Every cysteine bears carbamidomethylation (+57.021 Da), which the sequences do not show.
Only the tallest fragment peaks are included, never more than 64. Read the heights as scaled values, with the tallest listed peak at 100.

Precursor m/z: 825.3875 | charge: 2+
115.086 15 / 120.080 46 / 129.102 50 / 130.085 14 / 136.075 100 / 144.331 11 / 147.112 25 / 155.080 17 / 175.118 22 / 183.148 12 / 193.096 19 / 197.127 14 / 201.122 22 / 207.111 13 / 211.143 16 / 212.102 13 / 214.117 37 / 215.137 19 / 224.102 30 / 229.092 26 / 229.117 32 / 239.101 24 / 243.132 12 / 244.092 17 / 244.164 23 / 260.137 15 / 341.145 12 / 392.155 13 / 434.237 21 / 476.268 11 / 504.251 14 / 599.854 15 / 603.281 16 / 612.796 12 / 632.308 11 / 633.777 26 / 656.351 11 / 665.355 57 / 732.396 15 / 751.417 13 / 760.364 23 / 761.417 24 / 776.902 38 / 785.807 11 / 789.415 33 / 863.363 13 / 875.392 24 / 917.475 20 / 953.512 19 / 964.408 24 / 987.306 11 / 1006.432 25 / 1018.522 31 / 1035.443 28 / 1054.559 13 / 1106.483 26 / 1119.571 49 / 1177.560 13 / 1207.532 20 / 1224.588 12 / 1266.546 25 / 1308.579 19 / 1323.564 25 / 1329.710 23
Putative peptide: VNLGPYMDQQGGTNR
Est. probability: 99%
PTMs: none | Theoretical neutral mass: 1648.7628 Da | Precursor error: -1.4 ppm | Cleavages seen: 9 of 14 | Protein: Rho GTPase-activating protein 35 (ARHGAP35, A0A671W3B9) | Residues: 1071-1085 | Organism: Sparus aurata | Residues whose order the peaks leave open: V1-N2, P5-Y6, G11-N14
Peak annotations: 136.075 [Y immonium], 214.117 [b2+], 633.777 [y11++], 1006.432 [y9+], 1323.564 [y12+], 1266.546 [y11+], 875.392 [y8+], 760.364 [y7+], 175.118 [y1+], 504.251 [y5+], 632.308 [y6+]

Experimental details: Species of origin: Sparus aurata. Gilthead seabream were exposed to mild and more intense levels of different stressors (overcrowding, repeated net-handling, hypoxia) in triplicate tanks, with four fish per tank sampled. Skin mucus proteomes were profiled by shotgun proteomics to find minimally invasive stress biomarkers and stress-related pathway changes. The sample: material: skin mucus; treatment: hypoxia. The digesting enzyme was trypsin. The instrument in this experiment was Q Exactive.